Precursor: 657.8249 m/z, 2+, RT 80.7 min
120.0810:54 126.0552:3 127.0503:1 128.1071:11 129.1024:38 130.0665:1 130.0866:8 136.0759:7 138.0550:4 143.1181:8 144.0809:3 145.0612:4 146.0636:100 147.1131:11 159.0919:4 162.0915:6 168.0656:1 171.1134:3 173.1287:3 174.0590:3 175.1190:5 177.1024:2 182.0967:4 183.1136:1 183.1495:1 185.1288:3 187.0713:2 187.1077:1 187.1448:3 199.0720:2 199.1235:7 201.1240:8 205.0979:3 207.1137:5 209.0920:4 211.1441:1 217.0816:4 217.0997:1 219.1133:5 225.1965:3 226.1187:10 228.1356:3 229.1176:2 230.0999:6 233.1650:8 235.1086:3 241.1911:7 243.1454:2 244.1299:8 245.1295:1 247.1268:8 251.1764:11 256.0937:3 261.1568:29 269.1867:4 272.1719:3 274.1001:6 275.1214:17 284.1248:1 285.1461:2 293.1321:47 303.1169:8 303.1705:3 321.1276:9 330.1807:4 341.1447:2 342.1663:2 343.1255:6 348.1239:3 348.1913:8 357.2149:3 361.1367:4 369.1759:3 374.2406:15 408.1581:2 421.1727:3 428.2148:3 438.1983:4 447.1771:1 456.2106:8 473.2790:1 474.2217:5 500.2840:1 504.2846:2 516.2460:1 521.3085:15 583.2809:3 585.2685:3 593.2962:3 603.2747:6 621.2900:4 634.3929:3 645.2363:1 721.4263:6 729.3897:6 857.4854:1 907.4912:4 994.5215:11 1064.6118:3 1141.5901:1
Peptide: (+26.02)-M(+15.99)FSGESLFLNK, probable, 90%
Modified residues: an acetaldehyde adduct on the N-terminus and oxidation on M1
Theoretical neutral mass: 1313.6326 Da
Error: +2.0 ppm
Backbone bonds with an ion: 9 of 10
Protein match: TIGR00266 family protein (TDE_0845, Q73PF4)
Location: 53-63
Protein's organism: Treponema denticola
Neutral mass: 1313.635 Da
Residues the ladder does not order: G4-E5
Fragment matches: 120.0810 F immonium, 127.0503 int(SG-H2O), 129.1024 y1-H2O, 130.0866 y1-NH3, 145.0612 int(SG), 146.0636 a1, 147.1131 y1, 173.1287 int(SL-CO), 174.0590 b1, 183.1136 int(SL-H2O), 187.0713 int(GE), 199.0720 int(ES-H2O), 201.1240 int(SL), 207.1137 int(FS-CO), 217.0816 int(ES), 217.0997 int(FS-H2O), 228.1356 int(LN), 235.1086 int(FS), 243.1454 y2-H2O, 244.1299 y2-NH3, 261.1568 y2, 293.1321 a2, 303.1169 b2-H2O, 321.1276 b2, 330.1807 int(SLF-H2O), 348.1913 int(SLF), 357.2149 y3-NH3, 361.1367 int(SGES), 374.2406 y3, 408.1581 b3, 421.1727 int(FSGE), 504.2846 y4-NH3, 521.3085 y4, 634.3929 y5, 721.4263 y6, 907.4912 y8, 994.5215 y9, 1141.5901 y10

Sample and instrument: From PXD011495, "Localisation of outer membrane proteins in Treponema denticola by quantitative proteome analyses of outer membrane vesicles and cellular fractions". The sample comes from Treponema denticola ATCC 35405. The sample: strain: ATCC 35405. The protease used was trypsin. Precursors were fragmented using HCD; instrument: Q Exactive.